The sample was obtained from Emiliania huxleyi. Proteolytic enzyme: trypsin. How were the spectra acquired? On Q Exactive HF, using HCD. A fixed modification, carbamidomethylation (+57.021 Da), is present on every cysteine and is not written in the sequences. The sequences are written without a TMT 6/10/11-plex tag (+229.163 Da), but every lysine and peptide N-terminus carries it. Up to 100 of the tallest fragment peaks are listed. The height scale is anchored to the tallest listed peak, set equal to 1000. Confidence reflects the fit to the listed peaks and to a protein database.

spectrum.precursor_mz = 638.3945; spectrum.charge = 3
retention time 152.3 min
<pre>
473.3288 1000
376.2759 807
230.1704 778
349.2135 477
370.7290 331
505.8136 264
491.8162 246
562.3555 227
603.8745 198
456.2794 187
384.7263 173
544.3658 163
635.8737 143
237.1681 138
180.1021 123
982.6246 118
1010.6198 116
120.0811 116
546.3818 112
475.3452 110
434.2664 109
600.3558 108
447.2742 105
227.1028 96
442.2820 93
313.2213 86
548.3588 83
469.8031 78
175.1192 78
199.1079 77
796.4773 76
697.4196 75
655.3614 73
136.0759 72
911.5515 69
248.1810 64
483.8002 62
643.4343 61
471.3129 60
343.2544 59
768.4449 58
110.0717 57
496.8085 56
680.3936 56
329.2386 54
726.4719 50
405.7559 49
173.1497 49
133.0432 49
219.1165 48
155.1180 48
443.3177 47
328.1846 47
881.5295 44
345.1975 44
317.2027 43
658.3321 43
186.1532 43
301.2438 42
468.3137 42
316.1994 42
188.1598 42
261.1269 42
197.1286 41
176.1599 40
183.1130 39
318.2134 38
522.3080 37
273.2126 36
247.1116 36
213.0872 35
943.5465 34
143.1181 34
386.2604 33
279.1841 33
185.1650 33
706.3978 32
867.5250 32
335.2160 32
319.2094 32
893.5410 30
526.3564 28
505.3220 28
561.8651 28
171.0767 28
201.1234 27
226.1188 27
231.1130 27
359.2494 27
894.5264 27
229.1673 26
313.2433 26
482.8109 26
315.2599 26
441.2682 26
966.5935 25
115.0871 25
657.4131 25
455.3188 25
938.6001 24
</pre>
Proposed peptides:
- VRPDLTVIM[Oxidation]VAPK (confidence 99%)
Modified residues: oxidation on M9
Elemental formula: C81[13C]8H155N19[15N]2O22S
Error: +1.6 ppm
Matched intensity: 56%
Backbone bonds with an ion: 10 of 12
Residues the ladder does not order: R2-D4
Peaks accounted for:
y1: 376.2759
y2: 473.3288
y2++: 237.1681
y3: 544.3658
y4: 643.4343
b1: 329.2386
b4: 697.4196
b4++: 349.2135
b5++: 405.7559
b6: 911.5515
b6++: 456.2794
b7: 1010.6198
b7++: 505.8136
b8++: 562.3555
b9++: 635.8737
y1-NH3: 359.2494
y2-H2O: 455.3188
y3-H2O: 526.3564
y5-CH4SO: 726.4719
b2-NH3: 468.3137
b4-NH3: 680.3936
b6-H2O: 893.5410
b6-NH3: 894.5264
b6-H2O++: 447.2742
b7-H2O++: 496.8085
a1: 301.2438
a7: 982.6246
internal TV-H2O: 183.1130
internal TV: 201.1234
internal PD: 213.0872
internal M[Oxidation]V-CO: 219.1165
internal M[Oxidation]V: 247.1116
internal IM[Oxidation]: 261.1269
intact tag: 230.1704